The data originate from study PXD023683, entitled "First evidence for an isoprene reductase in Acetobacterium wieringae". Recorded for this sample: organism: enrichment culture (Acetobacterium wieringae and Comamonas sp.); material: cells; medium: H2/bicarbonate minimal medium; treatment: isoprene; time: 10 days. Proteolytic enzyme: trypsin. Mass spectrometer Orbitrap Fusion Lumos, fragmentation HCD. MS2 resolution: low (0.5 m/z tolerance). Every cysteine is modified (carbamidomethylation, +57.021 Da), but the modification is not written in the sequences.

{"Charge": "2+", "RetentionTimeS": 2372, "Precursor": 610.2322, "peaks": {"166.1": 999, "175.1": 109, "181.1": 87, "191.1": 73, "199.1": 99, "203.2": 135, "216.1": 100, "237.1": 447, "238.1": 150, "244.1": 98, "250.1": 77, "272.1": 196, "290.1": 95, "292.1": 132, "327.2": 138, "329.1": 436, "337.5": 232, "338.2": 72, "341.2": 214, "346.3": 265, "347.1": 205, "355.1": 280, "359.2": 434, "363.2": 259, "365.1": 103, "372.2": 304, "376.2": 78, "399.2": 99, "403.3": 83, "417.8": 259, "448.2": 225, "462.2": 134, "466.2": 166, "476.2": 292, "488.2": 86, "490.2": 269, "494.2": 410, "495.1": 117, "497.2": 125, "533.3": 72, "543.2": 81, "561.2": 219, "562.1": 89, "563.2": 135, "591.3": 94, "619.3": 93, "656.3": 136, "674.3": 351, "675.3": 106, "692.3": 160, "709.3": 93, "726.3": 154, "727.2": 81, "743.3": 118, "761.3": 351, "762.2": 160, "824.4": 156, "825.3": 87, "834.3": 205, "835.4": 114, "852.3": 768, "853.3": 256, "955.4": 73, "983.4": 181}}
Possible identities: {"ECGFPTCMAF": "99%"}
Modifications: only the fixed ones
Formula: C52H74N12O16S3
Calculated mass: 1218.4508 Da
Mass error: -0.8 ppm
Share of listed intensity explained: 49%
Bond coverage: 8 of 9
Peptide ends: one end was not made by the enzyme
Ions assigned:
y1 166.1
y2 237.1
y6 726.3
b2 290.1
b3 347.1
b4 494.2
b5 591.3
b6 692.3
b7 852.3
b8 983.4
b2-H2O 272.1
b3-H2O 329.1
b4-H2O 476.2
b6-H2O 674.3
b7-H2O 834.3
a4 466.2
a7 824.4
a8 955.4
b4 M+1 495.1
b6-H2O M+1 675.3
y6 M+1 727.2
b7-H2O M+1 835.4
b7 M+1 853.3